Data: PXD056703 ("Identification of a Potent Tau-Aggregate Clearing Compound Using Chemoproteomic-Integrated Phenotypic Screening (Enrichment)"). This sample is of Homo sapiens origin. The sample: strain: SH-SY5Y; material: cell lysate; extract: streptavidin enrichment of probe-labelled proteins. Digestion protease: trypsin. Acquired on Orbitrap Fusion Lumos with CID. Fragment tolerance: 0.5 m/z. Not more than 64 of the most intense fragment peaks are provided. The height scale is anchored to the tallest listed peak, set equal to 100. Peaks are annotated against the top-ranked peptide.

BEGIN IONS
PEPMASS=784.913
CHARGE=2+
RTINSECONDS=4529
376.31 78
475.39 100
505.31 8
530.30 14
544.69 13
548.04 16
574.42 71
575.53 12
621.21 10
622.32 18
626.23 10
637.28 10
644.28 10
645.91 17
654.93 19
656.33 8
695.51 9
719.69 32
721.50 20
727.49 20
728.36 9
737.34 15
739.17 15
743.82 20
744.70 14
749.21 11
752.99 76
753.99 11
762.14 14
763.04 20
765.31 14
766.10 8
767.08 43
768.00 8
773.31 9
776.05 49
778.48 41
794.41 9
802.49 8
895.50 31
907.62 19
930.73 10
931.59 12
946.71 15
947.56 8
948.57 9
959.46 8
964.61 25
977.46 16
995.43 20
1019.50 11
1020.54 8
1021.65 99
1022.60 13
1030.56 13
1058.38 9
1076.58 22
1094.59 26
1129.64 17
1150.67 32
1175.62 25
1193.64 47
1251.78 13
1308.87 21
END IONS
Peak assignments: y1 376.31, y2 475.39, b5-H2O 530.30, y3 574.42, y3 13C 575.53, b7-H2O 644.28, y11++ 654.93, y4 721.50, b8-H2O 773.31, parent-H2O++ 776.05, y5 778.48, y6 907.62, y7 964.61, b10-H2O 977.46, b10 995.43, y8 1021.65, y8 13C 1022.60, b11-H2O 1076.58, b11 1094.59, y9 1150.67, b12-H2O 1175.62, b12 1193.64, y10 1251.78, y11 1308.87
Best match: M[+15.9949]LGTEGGEGFVVK[+229.1629] (99%)
PTMs: oxidation on M1 and a TMT 6/10/11-plex tag on K13 | Intensity explained: 57% | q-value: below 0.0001 | Protein's organism: Homo sapiens | Measured neutral mass: 1567.811 Da | Stretches of unproven order: M1-L2